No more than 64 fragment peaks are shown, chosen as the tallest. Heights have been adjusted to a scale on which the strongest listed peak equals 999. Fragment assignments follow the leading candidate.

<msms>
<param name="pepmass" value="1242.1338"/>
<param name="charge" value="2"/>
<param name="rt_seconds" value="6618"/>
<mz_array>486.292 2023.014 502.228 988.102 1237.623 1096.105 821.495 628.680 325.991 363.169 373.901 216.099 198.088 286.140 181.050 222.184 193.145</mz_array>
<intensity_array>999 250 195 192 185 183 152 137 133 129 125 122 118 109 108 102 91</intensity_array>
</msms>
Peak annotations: 198.088 b2-H2O, 216.099 b2, 286.140 int. VGE, 363.169 b3, 486.292 y4, 502.228 b5-NH3, 821.495 y7
Candidates, best first:
1. QSFVGEIWDVSLWDHVVPLEK (confidence 0.60)
Neutral mass: 2482.253 Da

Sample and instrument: Taxon: Mus musculus. Recorded for this sample: material: feces. The digesting enzyme was trypsin. Acquisition was done on Q Exactive.